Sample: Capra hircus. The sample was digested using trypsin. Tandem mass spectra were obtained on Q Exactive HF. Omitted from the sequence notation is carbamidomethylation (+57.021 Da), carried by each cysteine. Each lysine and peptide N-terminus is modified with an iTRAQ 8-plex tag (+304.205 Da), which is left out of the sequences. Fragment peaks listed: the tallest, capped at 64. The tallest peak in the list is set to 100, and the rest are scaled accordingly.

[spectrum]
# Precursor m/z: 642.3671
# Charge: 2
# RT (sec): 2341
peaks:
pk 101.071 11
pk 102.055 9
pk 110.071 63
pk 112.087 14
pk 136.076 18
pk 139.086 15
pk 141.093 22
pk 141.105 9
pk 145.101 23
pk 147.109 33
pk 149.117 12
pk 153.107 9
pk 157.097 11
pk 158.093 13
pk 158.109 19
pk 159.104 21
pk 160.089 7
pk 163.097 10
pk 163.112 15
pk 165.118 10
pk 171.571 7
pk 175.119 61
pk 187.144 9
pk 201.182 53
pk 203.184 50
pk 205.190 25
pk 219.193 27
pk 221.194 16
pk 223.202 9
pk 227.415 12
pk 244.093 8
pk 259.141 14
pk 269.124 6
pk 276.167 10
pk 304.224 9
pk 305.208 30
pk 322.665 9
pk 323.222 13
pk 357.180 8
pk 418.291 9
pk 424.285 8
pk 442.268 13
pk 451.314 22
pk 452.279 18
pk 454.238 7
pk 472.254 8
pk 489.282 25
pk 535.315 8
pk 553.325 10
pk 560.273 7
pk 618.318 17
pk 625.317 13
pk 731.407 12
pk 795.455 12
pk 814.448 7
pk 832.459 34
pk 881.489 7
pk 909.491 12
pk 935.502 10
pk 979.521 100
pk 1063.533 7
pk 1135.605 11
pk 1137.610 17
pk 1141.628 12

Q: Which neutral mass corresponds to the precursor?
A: 1282.720 Da, from (m/z − 1.00728) × 2.

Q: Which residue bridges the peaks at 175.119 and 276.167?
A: For a gap of 101.048, the match is threonine (T), with residue mass 101.048.

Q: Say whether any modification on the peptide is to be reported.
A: None to report.

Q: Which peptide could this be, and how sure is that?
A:
  FTIENVTR (99%)

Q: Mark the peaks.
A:
102.055: immonium E
112.087: immonium R-NH3
158.093: y1-NH3
175.119: y1
259.141: y2-NH3
276.167: y2
424.285: a1
452.279: b1
472.254: y4-NH3
489.282: y4
535.315: b2-H2O
553.325: b2
618.318: y5
731.407: y6
795.455: b4
814.448: y7-H2O
832.459: y7
909.491: b5

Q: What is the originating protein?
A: RNA-binding protein PNO1 (PNO1, A0A452EDN6), residues 192 to 199.

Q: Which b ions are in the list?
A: b1, b2, b4 and b5.